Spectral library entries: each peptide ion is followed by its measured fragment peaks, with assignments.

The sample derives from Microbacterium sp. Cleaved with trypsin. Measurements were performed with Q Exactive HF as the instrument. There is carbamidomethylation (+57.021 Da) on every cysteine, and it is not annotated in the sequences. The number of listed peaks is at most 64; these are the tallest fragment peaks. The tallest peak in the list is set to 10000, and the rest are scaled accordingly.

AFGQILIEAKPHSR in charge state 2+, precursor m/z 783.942
- 169.127:1556
- 186.088:1930 int GQ
- 191.119:4775 a2
- 219.113:5283 b2
- 404.193:2649 b4
- 496.264:7988 y4
- 695.399:2178 y6
- 824.443:5503 y7
- 937.523:7729 y8
- 1050.602:10000 y9
- 1163.698:1572 y10
Certainty: 99%

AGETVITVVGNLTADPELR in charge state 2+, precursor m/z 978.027
- 173.129:371 int TV-CO
- 175.119:684 y1
- 183.113:335 int TV-H2O
- 187.071:327 int GE
- 201.124:649 int TV
- 213.087:401 int DP
- 231.097:302 int ET
- 254.150:222
- 258.109:893 b3
- 270.108:511 int GET-H2O
- 288.120:353 int GET
- 288.203:1561 y2
- 296.197:471 int TVI-H2O
- 311.171:313
- 312.155:336
- 314.206:418 int TVI
- 341.145:1348 b4-H2O
- 359.155:869 b4
- 369.175:385
- 387.189:256 int GETV
- 395.192:420
- 397.243:281
- 412.219:600
- 413.204:438
- 430.230:861 a5
- 440.214:2744 b5-H2O
- 454.223:201
- 458.224:1619 b5
- 496.315:223
- 497.280:275
- 514.299:10000 y4
- 523.251:629
- 526.287:243
- 539.283:202
- 541.262:653
- 543.315:230 a6
- 553.299:660 b6-H2O
- 557.293:238
- 571.309:570 b6
- 622.319:1023
- 629.326:685 y5
- 636.337:322
- 640.329:687
- 654.346:820 b7-H2O
- 672.356:421 b7
- 700.361:613 y6
- 721.386:202
- 735.404:485
- 753.413:1076 b8-H2O
- 771.422:309 b8
- 801.410:1484 y7
- 852.483:205 b9-H2O
- 914.493:643 y8
- 1028.540:1300 y9
- 1068.532:255 y10-NH3
- 1085.558:5874 y10
- 1154.659:256
- 1167.597:222 y11-NH3
- 1184.627:5957 y11
- 1283.696:2401 y12
- 1367.722:247 y13-NH3
- 1384.744:5039 y13
- 1497.826:3154 y14
- 1596.895:298 y15
Certainty: 99%